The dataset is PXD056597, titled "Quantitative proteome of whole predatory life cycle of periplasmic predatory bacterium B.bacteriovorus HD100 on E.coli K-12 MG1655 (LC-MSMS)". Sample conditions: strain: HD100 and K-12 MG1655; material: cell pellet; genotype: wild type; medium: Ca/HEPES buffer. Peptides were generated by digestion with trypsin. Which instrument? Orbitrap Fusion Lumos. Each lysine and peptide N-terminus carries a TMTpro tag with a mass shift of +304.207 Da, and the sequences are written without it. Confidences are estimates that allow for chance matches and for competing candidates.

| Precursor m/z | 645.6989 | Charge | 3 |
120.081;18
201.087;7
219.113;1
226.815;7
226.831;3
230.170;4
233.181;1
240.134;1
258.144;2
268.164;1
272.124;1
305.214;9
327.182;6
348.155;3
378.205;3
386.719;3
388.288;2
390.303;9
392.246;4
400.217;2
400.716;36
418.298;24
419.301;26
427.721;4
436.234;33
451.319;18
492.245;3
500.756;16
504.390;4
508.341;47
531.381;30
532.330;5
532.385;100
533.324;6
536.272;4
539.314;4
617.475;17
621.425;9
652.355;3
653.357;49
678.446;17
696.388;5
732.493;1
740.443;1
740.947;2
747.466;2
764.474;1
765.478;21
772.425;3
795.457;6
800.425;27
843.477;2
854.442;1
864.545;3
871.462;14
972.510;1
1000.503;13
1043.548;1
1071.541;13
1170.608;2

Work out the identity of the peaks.
y1 (451.319) | y2 (508.341) | y3 (621.425) | y4 (678.446) | y5 (765.478) | y6 (864.545) | y12^2+ (772.425) | b1 (392.246) | b2 (539.314) | b3 (653.357) | b4 (800.425) | b5 (871.462) | b6 (1000.503) | b7 (1071.541) | b8 (1170.608) | y5-18 (747.466) | b5-17 (854.442) | a6 (972.510) | a7 (1043.548) | internal AVS-18 (240.134) | internal AVS (258.144) | internal AEA (272.124) | internal FAE (348.155) | immonium F (120.081) | tag ion (305.214)

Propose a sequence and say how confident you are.
1. SFNFAEAVSGIGK | 99%

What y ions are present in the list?
y1, y2, y3, y4, y5, y6 and y12.

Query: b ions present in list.
b1, b2, b3, b4, b5, b6, b7 and b8.

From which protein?
Lipoprotein (Bd1037, Q6MP30), residues 114 to 126.